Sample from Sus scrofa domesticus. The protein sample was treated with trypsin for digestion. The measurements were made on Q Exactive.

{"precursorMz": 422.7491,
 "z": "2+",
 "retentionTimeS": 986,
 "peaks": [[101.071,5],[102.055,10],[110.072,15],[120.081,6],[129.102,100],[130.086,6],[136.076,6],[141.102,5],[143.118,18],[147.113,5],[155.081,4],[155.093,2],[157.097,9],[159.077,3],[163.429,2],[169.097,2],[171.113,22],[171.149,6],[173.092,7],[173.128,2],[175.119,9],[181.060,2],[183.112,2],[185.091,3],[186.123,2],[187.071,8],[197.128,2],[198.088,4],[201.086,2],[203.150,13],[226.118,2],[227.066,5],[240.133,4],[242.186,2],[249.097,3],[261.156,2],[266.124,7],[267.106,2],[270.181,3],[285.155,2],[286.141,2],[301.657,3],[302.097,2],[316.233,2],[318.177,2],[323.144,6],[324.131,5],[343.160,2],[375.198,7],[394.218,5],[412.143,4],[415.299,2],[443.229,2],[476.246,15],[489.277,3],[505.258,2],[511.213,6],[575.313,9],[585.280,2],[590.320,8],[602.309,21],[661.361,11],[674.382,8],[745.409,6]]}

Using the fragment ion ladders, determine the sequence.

From precursor m/z 422.7491 and charge 2+, the neutral mass comes to 843.484 Da.

y ladder, read from the C-terminal end, beginning with water plus a proton (19.018):
y1 147.113: +128.095 = K
y2 261.156: +114.043 = N
y3 318.177: +57.021 = G
y4 375.198: +57.021 = G
y5 476.246: +101.048 = T
y6 575.313: +99.067 = V
y7 674.382: +99.069 = V
Gap between the last y ion and the whole peptide (MH+): 170.11 = a gap (could be A + V, or G + L/I, in either order)

The b-ion series, read from the N-terminus, with a start of 1.007 (one proton):
b2 171.113: +170.106 = a gap (could be A + V, or G + L/I, in either order)
b3 270.181: +99.068 = V

That gives <gap 170.106>VVTGGNK; these steps do not settle the rest.

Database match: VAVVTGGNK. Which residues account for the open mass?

170.106 = VA (calculated 170.106)
The whole peptide comes to 843.481 Da, against 843.484 measured.

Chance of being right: 99%
Assigned peaks:
- y1-H2O, 129.10
- y1-NH3, 130.09
- a2, 143.12
- y1, 147.11
- b2, 171.11
- a3, 242.19
- y2, 261.16
- b3, 270.18
- y3, 318.18
- y4, 375.20
- y5, 476.25
- y6, 575.31
- y7, 674.38